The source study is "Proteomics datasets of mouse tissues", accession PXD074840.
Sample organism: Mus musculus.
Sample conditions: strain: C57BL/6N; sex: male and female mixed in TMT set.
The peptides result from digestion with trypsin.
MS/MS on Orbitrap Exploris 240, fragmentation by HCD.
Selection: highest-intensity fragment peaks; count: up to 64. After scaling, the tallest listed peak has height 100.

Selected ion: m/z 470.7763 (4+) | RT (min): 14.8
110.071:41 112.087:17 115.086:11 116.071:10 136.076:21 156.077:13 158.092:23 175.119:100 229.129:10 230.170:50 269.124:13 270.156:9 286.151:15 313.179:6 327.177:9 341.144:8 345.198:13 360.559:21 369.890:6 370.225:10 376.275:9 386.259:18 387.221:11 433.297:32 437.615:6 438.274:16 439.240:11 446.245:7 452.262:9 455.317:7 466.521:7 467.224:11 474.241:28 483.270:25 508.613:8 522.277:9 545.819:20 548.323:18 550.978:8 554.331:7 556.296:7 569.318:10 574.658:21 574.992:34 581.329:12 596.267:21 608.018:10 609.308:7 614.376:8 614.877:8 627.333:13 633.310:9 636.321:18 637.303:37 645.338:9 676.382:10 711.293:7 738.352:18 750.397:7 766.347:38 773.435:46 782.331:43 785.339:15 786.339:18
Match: RRPENPK[+229.1629]PQDGK[+229.1629] (prob. 0.99)
Modifications: a TMT 6/10/11-plex tag on K7 and a TMT 6/10/11-plex tag on K12
Elemental formula: C75[13C]8H140N24[15N]2O23
Monoisotopic mass: 1879.0794 Da
Intensity explained: 30%
Source protein: Y-box-binding protein 1 (Ybx1, P62960)
Residues: 288-299
Protein's organism: Mus musculus
Measured neutral mass: 1879.076 Da
Interpreted peaks: 376.275 [y1]; 433.297 [y2]; 548.323 [y3]; 676.382 [y4]; 773.435 [y5]; 387.221 [y5(2+)]; 614.376 [y7(2+)]; 270.156 [b4(2+)]; 327.177 [b5(2+)]; 750.397 [b6]; 554.331 [b7(2+)]; 369.890 [b7(3+)]; 483.270 [b10(3+)]; 522.277 [b4-17]; 636.321 [b5-17]; 545.819 [b7-17(2+)]; 466.521 [p-17(4+)]; 341.144 [internal PEN]; 112.087 [immonium R-17]; 230.170 [whole tag]; 614.877 [y7(2+) M+1]